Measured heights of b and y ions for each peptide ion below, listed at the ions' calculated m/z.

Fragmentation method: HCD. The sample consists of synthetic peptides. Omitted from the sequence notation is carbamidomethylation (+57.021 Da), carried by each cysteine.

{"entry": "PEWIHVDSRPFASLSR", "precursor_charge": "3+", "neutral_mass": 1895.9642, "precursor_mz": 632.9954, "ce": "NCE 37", "peaks": {"175.119": [54, "y(1)"], "227.103": [52, "b(2)"], "413.182": [30, "b(3)"], "510.783": [100, "y(9)^2"], "617.831": [19, "y(11)^2"], "686.360": [83, "y(12)^2"], "742.902": [27, "y(13)^2"], "777.425": [44, "y(7)"], "835.942": [30, "y(14)^2"], "900.463": [13, "y(15)^2"], "1217.606": [9, "b(10)"]}}

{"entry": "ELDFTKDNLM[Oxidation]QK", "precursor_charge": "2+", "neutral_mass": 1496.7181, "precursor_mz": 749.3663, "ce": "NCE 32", "peaks": {"147.113": [54, "y(1)"], "243.134": [47, "b(2)"], "275.171": [57, "y(2)"], "358.161": [90, "b(3)"], "422.207": [69, "y(3)"], "446.731": [20, "y(7)^2"], "482.225": [2, "b(8)^2"], "497.255": [31, "y(8)^2"], "505.229": [15, "b(4)"], "535.291": [24, "y(4)"], "570.790": [75, "y(9)^2"], "606.277": [16, "b(5)"], "628.303": [84, "y(10)^2"], "649.334": [52, "y(5)"], "684.845": [36, "y(11)^2"], "734.372": [5, "b(6)"], "764.361": [100, "y(6)"], "849.399": [26, "b(7)"], "892.456": [90, "y(7)"], "963.442": [21, "b(8)"], "993.503": [95, "y(8)"], "1140.572": [34, "y(9)"], "1223.561": [9, "b(10)"], "1255.599": [48, "y(10)"], "1351.620": [6, "b(11)"]}}

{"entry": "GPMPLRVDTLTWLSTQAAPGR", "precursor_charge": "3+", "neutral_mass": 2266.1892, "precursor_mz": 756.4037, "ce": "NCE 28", "peaks": {"155.081": [6, "b(2)"], "175.119": [7, "y(1)"], "286.122": [2, "b(3)"], "300.167": [6, "y(6)^2"], "329.193": [61, "y(3)"], "350.690": [4, "y(7)^2"], "400.230": [38, "y(4)"], "471.267": [55, "y(5)"], "496.259": [2, "b(5)"], "543.788": [4, "y(10)^2"], "591.321": [12, "b(11)^2"], "599.326": [29, "y(6)"], "652.360": [5, "b(6)"], "684.361": [15, "b(12)^2"], "700.374": [37, "y(7)"], "701.378": [12, "y(13)^2"], "740.903": [10, "b(13)^2"], "784.419": [5, "b(14)^2"], "787.406": [100, "y(8)"], "834.943": [4, "b(15)^2"], "866.455": [8, "b(8)"], "898.972": [6, "b(16)^2"], "900.490": [26, "y(9)"], "934.490": [5, "b(17)^2"], "967.503": [6, "b(9)"], "970.009": [4, "b(18)^2"], "991.545": [12, "y(18)^2"], "1080.587": [14, "b(10)"], "1086.569": [11, "y(10)"], "1181.635": [26, "b(11)"], "1187.617": [4, "y(11)"], "1367.714": [13, "b(12)"], "1480.798": [7, "b(13)"]}}

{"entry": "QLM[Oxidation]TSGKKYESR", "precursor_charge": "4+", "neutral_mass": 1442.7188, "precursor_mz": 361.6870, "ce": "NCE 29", "peaks": {"175.119": [66, "y(1)"], "262.151": [45, "y(2)"], "289.828": [11, "y(7)^3"], "318.838": [25, "y(8)^3"], "341.680": [72, "y(5)^2"], "352.521": [23, "y(9)^3"], "391.194": [33, "y(3)"], "401.533": [26, "y(10)^3"], "405.727": [13, "y(6)^2"], "434.238": [59, "y(7)^2"], "477.754": [100, "y(8)^2"], "528.278": [45, "y(9)^2"], "554.257": [41, "y(4)"], "601.795": [15, "y(10)^2"], "682.352": [31, "y(5)"]}}